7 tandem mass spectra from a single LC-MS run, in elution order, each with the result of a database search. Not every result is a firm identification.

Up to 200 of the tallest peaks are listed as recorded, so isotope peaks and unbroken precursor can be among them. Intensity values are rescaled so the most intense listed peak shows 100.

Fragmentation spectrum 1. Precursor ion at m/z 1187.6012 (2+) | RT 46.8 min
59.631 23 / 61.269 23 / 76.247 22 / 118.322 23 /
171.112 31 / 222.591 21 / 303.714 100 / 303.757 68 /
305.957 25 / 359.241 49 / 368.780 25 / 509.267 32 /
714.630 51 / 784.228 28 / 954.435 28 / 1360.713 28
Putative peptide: VAATTTPAM(+15.99)AQSEEQN(+0.98)GVLVIAR
Est. probability: 25%
Alternative assignments: other (75%)
Interpreted peaks: 359.241 -> y3; 171.112 -> b2

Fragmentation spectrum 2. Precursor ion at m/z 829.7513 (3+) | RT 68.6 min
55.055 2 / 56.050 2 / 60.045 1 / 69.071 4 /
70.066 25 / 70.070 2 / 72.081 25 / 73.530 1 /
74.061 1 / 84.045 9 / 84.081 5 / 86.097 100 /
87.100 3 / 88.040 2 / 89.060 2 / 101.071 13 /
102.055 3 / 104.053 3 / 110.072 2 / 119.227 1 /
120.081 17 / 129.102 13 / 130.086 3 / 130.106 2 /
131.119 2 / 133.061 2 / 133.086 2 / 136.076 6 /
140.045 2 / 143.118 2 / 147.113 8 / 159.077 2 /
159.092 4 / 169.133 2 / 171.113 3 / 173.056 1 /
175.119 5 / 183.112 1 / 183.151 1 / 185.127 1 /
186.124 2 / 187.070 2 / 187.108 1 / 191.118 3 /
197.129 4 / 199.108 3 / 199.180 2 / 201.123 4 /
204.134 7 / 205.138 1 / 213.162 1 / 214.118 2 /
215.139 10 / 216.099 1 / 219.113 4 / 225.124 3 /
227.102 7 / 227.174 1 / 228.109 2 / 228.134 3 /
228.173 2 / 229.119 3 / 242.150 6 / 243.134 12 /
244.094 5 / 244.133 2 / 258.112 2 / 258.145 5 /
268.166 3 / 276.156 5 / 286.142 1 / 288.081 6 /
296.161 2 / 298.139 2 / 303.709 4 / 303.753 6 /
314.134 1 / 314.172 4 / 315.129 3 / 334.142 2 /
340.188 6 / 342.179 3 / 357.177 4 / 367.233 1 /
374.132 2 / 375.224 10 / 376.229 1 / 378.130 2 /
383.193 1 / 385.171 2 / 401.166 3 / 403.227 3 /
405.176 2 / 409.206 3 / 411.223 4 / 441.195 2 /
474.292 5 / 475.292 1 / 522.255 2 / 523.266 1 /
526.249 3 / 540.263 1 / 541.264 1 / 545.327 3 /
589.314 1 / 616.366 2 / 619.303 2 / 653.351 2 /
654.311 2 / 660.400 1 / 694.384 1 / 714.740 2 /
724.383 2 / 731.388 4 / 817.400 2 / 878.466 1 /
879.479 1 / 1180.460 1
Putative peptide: ELAPELADQIDGDLQFDAAVVEK at M+1
Est. probability: 99%
Source protein: Phosphate acetyltransferase (FTRO_0012470, A0A3F3H7Z1)
Residues: 227-249
Interpreted peaks: 147.113 -> y1; 74.061 -> y1++; 276.156 -> y2; 375.224 -> y3; 474.292 -> y4; 545.327 -> y5; 616.366 -> y6; 731.388 -> y7; 878.466 -> y8; 243.134 -> b2; 314.172 -> b3; 411.223 -> b4; 540.263 -> b5; 653.351 -> b6; 724.383 -> b7; 129.102 -> y1-H2O; 130.086 -> y1-NH3; 258.145 -> y2-H2O; 225.124 -> b2-H2O; 296.161 -> b3-H2O; 522.255 -> b5-H2O; 102.055 -> a1; 215.139 -> a2; 143.118 -> internal AV-CO; 159.077 -> internal AD-CO; 171.113 -> internal AV; 173.056 -> internal DG; 185.127 -> internal LA; 187.070 -> internal AD; 199.108 -> internal PE-CO; 201.123 -> internal ID-CO; 216.099 -> internal DQ-CO; 227.102 -> internal PE; 229.119 -> internal ID; 242.150 -> internal QI; 244.094 -> internal DQ; 286.142 -> internal IDG; 288.081 -> internal DGD; 298.139 -> internal APE; 315.129 -> internal ADQ; 334.142 -> internal FDA; 340.188 -> internal PEL; 357.177 -> internal DQI; 401.166 -> internal IDGD; 405.176 -> internal FDAA; 526.249 -> internal PELAD; 654.311 -> internal PELADQ; 70.066 -> imm P; 72.081 -> imm V; 84.045 -> imm E-H2O; 84.081 -> imm K-NH3; 86.097 -> imm L/I; 88.040 -> imm D; 101.071 -> imm Q; 120.081 -> imm F; 87.100 -> imm L/I isotope; 130.106 -> y1-H2O isotope; 376.229 -> y3 isotope; 475.292 -> y4 isotope; 541.264 -> b5 isotope

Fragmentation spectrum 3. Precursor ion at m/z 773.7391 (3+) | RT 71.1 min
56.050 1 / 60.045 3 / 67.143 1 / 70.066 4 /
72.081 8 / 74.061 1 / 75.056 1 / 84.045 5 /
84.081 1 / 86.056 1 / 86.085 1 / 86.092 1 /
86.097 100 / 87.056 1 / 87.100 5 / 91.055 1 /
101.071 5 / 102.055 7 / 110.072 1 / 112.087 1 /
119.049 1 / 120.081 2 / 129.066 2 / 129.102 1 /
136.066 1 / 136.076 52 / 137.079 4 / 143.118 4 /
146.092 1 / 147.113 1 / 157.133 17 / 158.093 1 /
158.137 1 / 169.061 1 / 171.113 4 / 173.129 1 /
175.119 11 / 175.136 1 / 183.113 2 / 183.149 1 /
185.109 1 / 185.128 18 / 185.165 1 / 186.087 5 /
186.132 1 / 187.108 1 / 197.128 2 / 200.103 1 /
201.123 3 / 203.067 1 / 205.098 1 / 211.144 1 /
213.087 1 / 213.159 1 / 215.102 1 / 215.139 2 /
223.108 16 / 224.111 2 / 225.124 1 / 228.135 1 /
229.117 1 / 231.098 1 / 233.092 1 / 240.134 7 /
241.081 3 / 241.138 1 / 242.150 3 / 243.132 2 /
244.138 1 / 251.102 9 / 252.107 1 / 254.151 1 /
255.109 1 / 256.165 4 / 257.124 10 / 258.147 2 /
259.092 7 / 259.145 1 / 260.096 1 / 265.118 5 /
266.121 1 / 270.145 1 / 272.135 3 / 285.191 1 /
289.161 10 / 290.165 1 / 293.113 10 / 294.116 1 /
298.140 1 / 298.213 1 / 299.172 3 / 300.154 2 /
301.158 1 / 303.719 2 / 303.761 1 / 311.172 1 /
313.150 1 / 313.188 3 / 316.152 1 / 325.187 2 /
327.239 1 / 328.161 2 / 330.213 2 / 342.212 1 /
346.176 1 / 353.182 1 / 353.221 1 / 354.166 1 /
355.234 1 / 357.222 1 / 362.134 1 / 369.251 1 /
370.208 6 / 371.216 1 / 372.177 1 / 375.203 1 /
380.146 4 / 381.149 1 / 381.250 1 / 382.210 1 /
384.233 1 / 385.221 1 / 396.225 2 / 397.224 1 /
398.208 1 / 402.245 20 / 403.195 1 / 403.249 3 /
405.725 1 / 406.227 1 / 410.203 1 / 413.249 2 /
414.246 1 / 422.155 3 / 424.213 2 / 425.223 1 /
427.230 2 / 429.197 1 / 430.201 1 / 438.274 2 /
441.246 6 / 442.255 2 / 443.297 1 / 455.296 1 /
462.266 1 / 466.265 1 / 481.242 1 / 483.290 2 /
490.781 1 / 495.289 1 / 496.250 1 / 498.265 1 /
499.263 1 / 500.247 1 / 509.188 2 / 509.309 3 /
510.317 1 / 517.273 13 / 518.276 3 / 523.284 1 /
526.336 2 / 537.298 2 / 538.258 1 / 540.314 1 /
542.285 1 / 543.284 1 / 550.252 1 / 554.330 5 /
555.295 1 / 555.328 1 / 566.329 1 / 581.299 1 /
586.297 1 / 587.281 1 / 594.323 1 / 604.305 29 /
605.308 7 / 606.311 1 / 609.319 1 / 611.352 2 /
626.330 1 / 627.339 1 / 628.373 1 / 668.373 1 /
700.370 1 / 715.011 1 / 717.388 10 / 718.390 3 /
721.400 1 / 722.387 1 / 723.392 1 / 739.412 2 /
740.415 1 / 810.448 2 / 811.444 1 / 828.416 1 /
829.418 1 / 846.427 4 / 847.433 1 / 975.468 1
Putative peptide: ALAGQLGQALGLSYEELSDLNR at M+1
Est. probability: 99%
Source protein: Glycine--tRNA ligase beta subunit (glyS, A0ABM9MSU6)
Residues: 367-388
Interpreted peaks: 175.119 -> y1; 289.161 -> y2; 402.245 -> y3; 517.273 -> y4; 604.305 -> y5; 717.388 -> y6; 846.427 -> y7; 975.468 -> y8; 185.128 -> b2; 256.165 -> b3; 313.188 -> b4; 441.246 -> b5; 554.330 -> b6; 611.352 -> b7; 739.412 -> b8; 810.448 -> b9; 158.093 -> y1-NH3; 272.135 -> y2-NH3; 384.233 -> y3-H2O; 385.221 -> y3-NH3; 499.263 -> y4-H2O; 500.247 -> y4-NH3; 586.297 -> y5-H2O; 587.281 -> y5-NH3; 828.416 -> y7-H2O; 537.298 -> b6-NH3; 594.323 -> b7-NH3; 721.400 -> b8-H2O; 722.387 -> b8-NH3; 157.133 -> a2; 285.191 -> a4; 413.249 -> a5; 526.336 -> a6; 129.066 -> internal AG; 143.118 -> internal LG-CO; 171.113 -> internal LG; 173.129 -> internal LS-CO; 183.113 -> internal LS-H2O; 186.087 -> internal GQ; 200.103 -> internal QA; 201.123 -> internal LS; 203.067 -> internal SD; 215.139 -> internal EL-CO; 223.108 -> internal SY-CO; 225.124 -> internal EL-H2O; 228.135 -> internal LN; 229.117 -> internal DL; 231.098 -> internal EE-CO; 233.092 -> internal SY-H2O; 240.134 -> internal GLS-H2O; 241.081 -> internal EE-H2O; 242.150 -> internal QL; 243.132 -> internal EL; 251.102 -> internal SY; 257.124 -> internal AGQ; 258.147 -> internal GLS; 259.092 -> internal EE; 265.118 -> internal YE-CO; 293.113 -> internal YE; 298.140 -> internal LSD-H2O; 299.172 -> internal GQL; 316.152 -> internal LSD; 354.166 -> internal EEL-H2O; 355.234 -> internal ALGL; 362.134 -> internal SYE-H2O; 370.208 -> internal LAGQ; 372.177 -> internal EEL; 380.146 -> internal SYE; 422.155 -> internal YEE; 427.230 -> internal QLGQ; 509.188 -> internal SYEE; 60.045 -> imm S; 84.045 -> imm E-H2O; 86.097 -> imm L/I; 87.056 -> imm N; 101.071 -> imm Q; 102.055 -> imm E; 112.087 -> imm R-NH3; 136.076 -> imm Y; 87.100 -> imm L/I isotope; 137.079 -> imm Y isotope; 158.137 -> a2 isotope; 186.132 -> b2 isotope; 224.111 -> internal SY-CO isotope; 241.138 -> internal GLS-H2O isotope; 244.138 -> internal EL isotope; 252.107 -> internal SY isotope; 260.096 -> internal EE isotope; 266.121 -> internal YE-CO isotope; 290.165 -> y2 isotope; 294.116 -> internal YE isotope; 381.149 -> internal SYE isotope; 403.249 -> y3 isotope; 518.276 -> y4 isotope; 555.328 -> b6 isotope; 605.308 -> y5 isotope; 606.311 -> y5 2nd isotope; 718.390 -> y6 isotope; 723.392 -> b8-NH3 isotope; 740.415 -> b8 isotope; 829.418 -> y7-H2O isotope; 847.433 -> y7 isotope

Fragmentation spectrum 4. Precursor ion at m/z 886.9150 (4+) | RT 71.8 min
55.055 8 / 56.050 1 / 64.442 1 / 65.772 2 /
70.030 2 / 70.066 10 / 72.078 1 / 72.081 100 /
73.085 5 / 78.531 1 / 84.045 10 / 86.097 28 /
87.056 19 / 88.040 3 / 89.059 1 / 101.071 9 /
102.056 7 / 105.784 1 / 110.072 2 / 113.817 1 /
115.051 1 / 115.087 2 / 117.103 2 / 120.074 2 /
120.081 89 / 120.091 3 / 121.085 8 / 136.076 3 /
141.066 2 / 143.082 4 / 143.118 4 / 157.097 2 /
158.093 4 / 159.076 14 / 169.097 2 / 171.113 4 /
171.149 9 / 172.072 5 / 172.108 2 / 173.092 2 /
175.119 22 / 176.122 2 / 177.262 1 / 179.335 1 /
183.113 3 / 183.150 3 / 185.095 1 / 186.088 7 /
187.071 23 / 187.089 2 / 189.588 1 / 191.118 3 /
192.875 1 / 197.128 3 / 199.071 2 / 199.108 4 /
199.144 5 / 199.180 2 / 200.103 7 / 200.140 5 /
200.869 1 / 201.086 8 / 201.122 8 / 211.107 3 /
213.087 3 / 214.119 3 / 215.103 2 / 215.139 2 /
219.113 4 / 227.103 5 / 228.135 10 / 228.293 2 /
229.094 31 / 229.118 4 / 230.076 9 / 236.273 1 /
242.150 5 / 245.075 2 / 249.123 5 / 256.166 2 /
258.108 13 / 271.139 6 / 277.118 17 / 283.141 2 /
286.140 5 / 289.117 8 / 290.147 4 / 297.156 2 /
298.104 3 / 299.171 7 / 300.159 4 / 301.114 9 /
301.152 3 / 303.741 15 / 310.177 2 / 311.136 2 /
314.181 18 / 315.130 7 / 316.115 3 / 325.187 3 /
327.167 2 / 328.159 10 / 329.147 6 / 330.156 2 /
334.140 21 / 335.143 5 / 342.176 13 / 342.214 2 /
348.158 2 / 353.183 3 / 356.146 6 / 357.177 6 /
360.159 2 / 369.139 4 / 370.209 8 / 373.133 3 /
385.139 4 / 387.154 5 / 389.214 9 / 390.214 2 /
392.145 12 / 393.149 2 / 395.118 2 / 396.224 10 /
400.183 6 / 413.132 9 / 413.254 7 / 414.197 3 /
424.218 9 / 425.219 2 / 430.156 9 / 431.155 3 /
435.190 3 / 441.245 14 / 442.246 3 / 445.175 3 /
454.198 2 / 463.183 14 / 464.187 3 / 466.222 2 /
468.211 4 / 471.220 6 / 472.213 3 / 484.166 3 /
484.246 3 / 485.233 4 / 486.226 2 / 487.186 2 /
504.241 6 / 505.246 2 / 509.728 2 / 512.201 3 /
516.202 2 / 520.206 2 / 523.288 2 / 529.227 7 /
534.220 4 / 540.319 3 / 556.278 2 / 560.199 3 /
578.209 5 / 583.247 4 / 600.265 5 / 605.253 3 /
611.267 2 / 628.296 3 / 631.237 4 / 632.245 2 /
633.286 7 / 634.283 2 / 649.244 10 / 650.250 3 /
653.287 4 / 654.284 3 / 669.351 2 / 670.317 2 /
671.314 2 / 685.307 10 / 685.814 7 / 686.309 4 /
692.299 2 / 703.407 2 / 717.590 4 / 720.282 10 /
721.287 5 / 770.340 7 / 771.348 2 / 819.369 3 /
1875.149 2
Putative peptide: DAFEDAAVQAAVDNAEVVGGNLPEEM(+15.99)IHEDVDR at M+3
Est. probability: 80%
Alternative assignments: other (20%)
Interpreted peaks: 175.119 -> y1; 290.147 -> y2; 389.214 -> y3; 504.241 -> y4; 633.286 -> y5; 770.340 -> y6; 187.071 -> b2; 334.140 -> b3; 463.183 -> b4; 578.209 -> b5; 649.244 -> b6; 720.282 -> b7; 158.093 -> y1-NH3; 486.226 -> y4-H2O; 445.175 -> b4-H2O; 560.199 -> b5-H2O; 631.237 -> b6-H2O; 88.040 -> a1; 159.076 -> a2; 435.190 -> a4; 115.051 -> internal GG; 115.087 -> internal AA-CO; 143.082 -> internal AA; 143.118 -> internal AV-CO; 157.097 -> internal VG; 171.113 -> internal AV; 171.149 -> internal VV-CO; 172.072 -> internal GN; 172.108 -> internal QA-CO; 173.092 -> internal AE-CO; 186.088 -> internal NA; 191.118 -> internal AF-CO; 199.108 -> internal PE-CO; 199.144 -> internal VV; 200.103 -> internal QA; 200.140 -> internal VQ-CO; 201.086 -> internal AE; 201.122 -> internal EV-CO; 211.107 -> internal EV-H2O; 214.119 -> internal VGG; 215.103 -> internal VD; 219.113 -> internal AF; 227.103 -> internal PE; 228.135 -> internal VQ; 229.094 -> internal GGN; 229.118 -> internal EV; 230.076 -> internal DN; 242.150 -> internal AAV; 245.075 -> internal ED; 249.123 -> internal FE-CO; 256.166 -> internal VVG; 258.108 -> internal DAA; 271.139 -> internal QAA; 277.118 -> internal FE; 286.140 -> internal AVD; 298.104 -> internal EDA-H2O; 299.171 -> internal AVQ; 301.114 -> internal DNA; 315.130 -> internal NAE; 316.115 -> internal EDA; 325.187 -> internal NLP; 328.159 -> internal VGGN; 329.147 -> internal VDN; 342.176 -> internal GGNL; 348.158 -> internal AFE; 356.146 -> internal PEE; 357.177 -> internal DAAV; 370.209 -> internal AAVQ; 387.154 -> internal EDAA; 392.145 -> internal FED; 400.183 -> internal AVDN; 414.197 -> internal NAEV; 430.156 -> internal DNAE; 70.066 -> imm P; 72.081 -> imm V; 84.045 -> imm E-H2O; 86.097 -> imm L/I; 87.056 -> imm N; 101.071 -> imm Q; 102.056 -> imm E; 110.072 -> imm H; 120.081 -> imm F; 73.085 -> imm V isotope; 121.085 -> imm F isotope; 176.122 -> y1 isotope; 187.089 -> internal NA isotope; 335.143 -> b3 isotope; 390.214 -> y3 isotope; 393.149 -> internal FED isotope; 431.155 -> internal DNAE isotope; 464.187 -> b4 isotope; 505.246 -> y4 isotope; 632.245 -> b6-H2O isotope; 634.283 -> y5 isotope; 650.250 -> b6 isotope; 721.287 -> b7 isotope; 771.348 -> y6 isotope

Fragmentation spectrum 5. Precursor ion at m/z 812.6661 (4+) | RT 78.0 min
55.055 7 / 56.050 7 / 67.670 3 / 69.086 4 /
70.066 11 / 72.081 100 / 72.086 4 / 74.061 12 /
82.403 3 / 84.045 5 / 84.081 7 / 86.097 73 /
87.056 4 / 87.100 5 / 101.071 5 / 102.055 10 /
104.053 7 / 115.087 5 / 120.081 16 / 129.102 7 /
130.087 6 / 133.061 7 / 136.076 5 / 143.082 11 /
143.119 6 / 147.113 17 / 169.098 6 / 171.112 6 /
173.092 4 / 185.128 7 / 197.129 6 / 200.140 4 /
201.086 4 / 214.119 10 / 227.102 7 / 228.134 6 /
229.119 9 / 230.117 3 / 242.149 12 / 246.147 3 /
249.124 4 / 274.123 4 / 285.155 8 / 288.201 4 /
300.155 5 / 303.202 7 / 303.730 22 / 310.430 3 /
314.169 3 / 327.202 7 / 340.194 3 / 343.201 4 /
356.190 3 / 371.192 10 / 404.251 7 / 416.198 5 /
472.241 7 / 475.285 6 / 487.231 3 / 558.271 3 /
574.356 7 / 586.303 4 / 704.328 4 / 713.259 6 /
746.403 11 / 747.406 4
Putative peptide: AAVEEGFVAGGGTALVNAMAAAAAVEATGDVATGVK at M+1
Est. probability: 90%
Source protein: Chaperonin GroEL (groEL, A0A3F3GZF0)
Residues: 403-438
Interpreted peaks: 147.113 -> y1; 74.061 -> y1++; 303.202 -> y3; 404.251 -> y4; 475.285 -> y5; 574.356 -> y6; 746.403 -> y8; 143.082 -> b2; 242.149 -> b3; 371.192 -> b4; 704.328 -> b7; 129.102 -> y1-H2O; 130.087 -> y1-NH3; 115.087 -> a2; 343.201 -> a4; 143.119 -> internal AV-CO; 171.112 -> internal AV; 173.092 -> internal TA; 185.128 -> internal AL; 201.086 -> internal EA; 214.119 -> internal VN; 228.134 -> internal VAG; 229.119 -> internal VE; 274.123 -> internal AMA; 285.155 -> internal VNA; 300.155 -> internal AVE; 327.202 -> internal LVN; 416.198 -> internal VNAM; 72.081 -> imm V; 84.045 -> imm E-H2O; 84.081 -> imm K-NH3; 86.097 -> imm L/I; 87.056 -> imm N; 102.055 -> imm E; 104.053 -> imm M; 120.081 -> imm F; 87.100 -> imm L/I isotope; 747.406 -> y8 isotope

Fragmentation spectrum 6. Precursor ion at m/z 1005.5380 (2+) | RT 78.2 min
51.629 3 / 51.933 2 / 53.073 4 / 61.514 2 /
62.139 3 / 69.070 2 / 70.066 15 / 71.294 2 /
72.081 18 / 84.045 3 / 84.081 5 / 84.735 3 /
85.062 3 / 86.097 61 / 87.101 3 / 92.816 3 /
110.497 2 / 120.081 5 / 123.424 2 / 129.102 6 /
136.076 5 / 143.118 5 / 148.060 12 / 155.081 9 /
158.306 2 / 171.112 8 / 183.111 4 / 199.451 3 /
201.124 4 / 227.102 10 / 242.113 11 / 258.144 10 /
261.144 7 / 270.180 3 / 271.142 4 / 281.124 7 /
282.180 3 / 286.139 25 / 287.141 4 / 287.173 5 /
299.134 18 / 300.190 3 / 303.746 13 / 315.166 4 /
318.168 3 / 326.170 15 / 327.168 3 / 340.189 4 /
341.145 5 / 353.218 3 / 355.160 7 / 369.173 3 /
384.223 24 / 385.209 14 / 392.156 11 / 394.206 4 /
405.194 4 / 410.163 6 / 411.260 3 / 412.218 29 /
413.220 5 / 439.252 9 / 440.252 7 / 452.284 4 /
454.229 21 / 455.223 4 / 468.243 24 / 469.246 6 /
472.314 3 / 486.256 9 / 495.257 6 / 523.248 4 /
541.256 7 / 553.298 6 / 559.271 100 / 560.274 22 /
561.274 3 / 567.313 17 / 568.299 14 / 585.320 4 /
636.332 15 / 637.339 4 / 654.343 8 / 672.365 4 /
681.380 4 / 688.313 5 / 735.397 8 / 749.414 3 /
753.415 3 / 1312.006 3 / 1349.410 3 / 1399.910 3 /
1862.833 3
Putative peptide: N(+0.98)GIVTVSVLPEVIEPGSGIE
Est. probability: 95%
Source protein: Methionine--tRNA ligase (metG, A0A3F3HG39)
Residues: 661-680
Interpreted peaks: 148.060 -> y1; 261.144 -> y2; 318.168 -> y3; 405.194 -> y4; 559.271 -> y6; 688.313 -> y7; 286.139 -> b3; 385.209 -> b4; 486.256 -> b5; 585.320 -> b6; 541.256 -> y6-H2O; 468.243 -> b5-H2O; 567.313 -> b6-H2O; 568.299 -> b6-NH3; 654.343 -> b7-H2O; 753.415 -> b8-H2O; 258.144 -> a3; 143.118 -> internal GI-CO; 155.081 -> internal PG; 171.112 -> internal GI; 183.111 -> internal VT-H2O; 201.124 -> internal VT; 227.102 -> internal PE; 242.113 -> internal PGS; 270.180 -> internal GIV; 282.180 -> internal VTV-H2O; 299.134 -> internal PGSG; 300.190 -> internal VTV; 315.166 -> internal GSGI; 326.170 -> internal PEV; 340.189 -> internal LPE; 412.218 -> internal PGSGI; 439.252 -> internal VLPE; 70.066 -> imm P; 72.081 -> imm V; 84.045 -> imm E-H2O; 86.097 -> imm L/I; 87.101 -> imm L/I isotope; 287.141 -> b3 isotope; 413.220 -> internal PGSGI isotope; 469.246 -> b5-H2O isotope; 560.274 -> y6 isotope; 561.274 -> y6 2nd isotope

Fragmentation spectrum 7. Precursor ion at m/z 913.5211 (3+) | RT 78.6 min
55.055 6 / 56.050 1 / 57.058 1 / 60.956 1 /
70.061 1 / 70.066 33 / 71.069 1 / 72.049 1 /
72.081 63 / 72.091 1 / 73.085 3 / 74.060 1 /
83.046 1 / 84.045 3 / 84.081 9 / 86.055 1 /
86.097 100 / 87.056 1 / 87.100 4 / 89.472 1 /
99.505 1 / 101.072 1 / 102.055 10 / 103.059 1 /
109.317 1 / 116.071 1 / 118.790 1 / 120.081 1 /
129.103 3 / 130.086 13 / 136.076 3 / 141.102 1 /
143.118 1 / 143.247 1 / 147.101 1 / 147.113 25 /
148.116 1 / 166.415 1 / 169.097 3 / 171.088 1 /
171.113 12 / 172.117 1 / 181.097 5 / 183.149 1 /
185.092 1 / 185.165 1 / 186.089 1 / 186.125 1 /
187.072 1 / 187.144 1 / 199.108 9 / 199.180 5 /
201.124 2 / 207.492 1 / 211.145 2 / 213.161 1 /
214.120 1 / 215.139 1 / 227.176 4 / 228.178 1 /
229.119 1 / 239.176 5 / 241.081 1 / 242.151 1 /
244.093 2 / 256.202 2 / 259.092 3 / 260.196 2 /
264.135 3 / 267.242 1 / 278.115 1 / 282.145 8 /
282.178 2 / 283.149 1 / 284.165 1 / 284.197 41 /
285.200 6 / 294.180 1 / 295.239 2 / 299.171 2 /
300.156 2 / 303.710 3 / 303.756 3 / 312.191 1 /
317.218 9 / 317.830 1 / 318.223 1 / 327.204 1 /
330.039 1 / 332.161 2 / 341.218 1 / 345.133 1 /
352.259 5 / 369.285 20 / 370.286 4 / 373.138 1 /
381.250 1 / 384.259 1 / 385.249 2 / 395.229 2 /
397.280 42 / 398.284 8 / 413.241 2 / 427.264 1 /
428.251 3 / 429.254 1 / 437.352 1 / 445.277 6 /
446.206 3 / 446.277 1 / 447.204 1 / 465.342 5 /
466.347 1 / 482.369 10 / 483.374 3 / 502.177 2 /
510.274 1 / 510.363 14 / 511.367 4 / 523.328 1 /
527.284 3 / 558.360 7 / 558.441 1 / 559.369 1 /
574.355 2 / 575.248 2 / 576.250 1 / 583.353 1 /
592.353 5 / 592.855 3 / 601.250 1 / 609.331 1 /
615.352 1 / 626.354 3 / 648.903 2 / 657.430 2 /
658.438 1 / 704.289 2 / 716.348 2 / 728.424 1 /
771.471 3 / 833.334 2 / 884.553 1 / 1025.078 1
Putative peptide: LGLILPAYNEEEVLPTTLNVLQGIK at M+1
Est. probability: 98%
Interpreted peaks: 147.113 -> y1; 74.060 -> y1++; 260.196 -> y2; 317.218 -> y3; 445.277 -> y4; 558.360 -> y5; 657.430 -> y6; 771.471 -> y7; 884.553 -> y8; 592.353 -> y11++; 648.903 -> y12++; 171.113 -> b2; 284.197 -> b3; 397.280 -> b4; 510.363 -> b5; 129.103 -> y1-H2O; 130.086 -> y1-NH3; 427.264 -> y4-H2O; 428.251 -> y4-NH3; 583.353 -> y11-H2O++; 143.118 -> a2; 256.202 -> a3; 369.285 -> a4; 482.369 -> a5; 141.102 -> internal PA-CO; 169.097 -> internal PA; 181.097 -> internal PT-H2O; 183.149 -> internal LP-CO; 185.165 -> internal VL-CO; 186.089 -> internal QG; 186.125 -> internal NV-CO; 187.144 -> internal TL-CO; 199.108 -> internal PT; 199.180 -> internal LI-CO; 201.124 -> internal EV-CO; 211.145 -> internal LP; 213.161 -> internal VL; 214.120 -> internal NV; 215.139 -> internal TL; 227.176 -> internal LI; 229.119 -> internal EV; 241.081 -> internal EE-H2O; 242.151 -> internal LQ; 244.093 -> internal NE; 259.092 -> internal EE; 278.115 -> internal YN; 282.145 -> internal PTT-H2O; 294.180 -> internal LPT-H2O; 299.171 -> internal LQG; 300.156 -> internal PTT; 312.191 -> internal LPT; 327.204 -> internal LNV; 332.161 -> internal PAY; 341.218 -> internal VLQ; 373.138 -> internal NEE; 413.241 -> internal LPTT; 446.206 -> internal PAYN; 502.177 -> internal NEEE; 527.284 -> internal PTTLN; 575.248 -> internal PAYNE; 626.354 -> internal PTTLNV; 704.289 -> internal PAYNEE; 70.066 -> imm P; 72.081 -> imm V; 84.045 -> imm E-H2O; 84.081 -> imm K-NH3; 86.097 -> imm L/I; 87.056 -> imm N; 101.072 -> imm Q; 102.055 -> imm E; 136.076 -> imm Y; 71.069 -> imm P isotope; 73.085 -> imm V isotope; 87.100 -> imm L/I isotope; 103.059 -> imm E isotope; 148.116 -> y1 isotope; 172.117 -> b2 isotope; 228.178 -> internal LI isotope; 283.149 -> internal PTT-H2O isotope; 285.200 -> b3 isotope; 318.223 -> y3 isotope; 370.286 -> a4 isotope; 398.284 -> b4 isotope; 429.254 -> y4-NH3 isotope; 446.277 -> y4 isotope; 483.374 -> a5 isotope; 511.367 -> b5 isotope; 559.369 -> y5 isotope; 576.250 -> internal PAYNE isotope; 592.855 -> y11++ isotope; 658.438 -> y6 isotope

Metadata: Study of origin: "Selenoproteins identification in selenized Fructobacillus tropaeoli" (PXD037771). The sample material stems from Fructobacillus tropaeoli. The study examines how the lactic acid bacterium Fructobacillus tropaeoli CRL 2034 makes selenoproteins. Cells were grown with 0 or 5 ppm selenium, and their cell-free extracts were separated by size-exclusion chromatography with selenium detection by ICP-MS. The main selenium peak was then digested and analysed by shotgun proteomics. Sample conditions: strain: CRL 2034; material: cell-free extract; medium: MRSf; time: 24 h growth; extract: size-exclusion chromatography selenium peak fraction, trypsin digest. Digested with trypsin. Instrument: Q Exactive HF; fragmentation: HCD.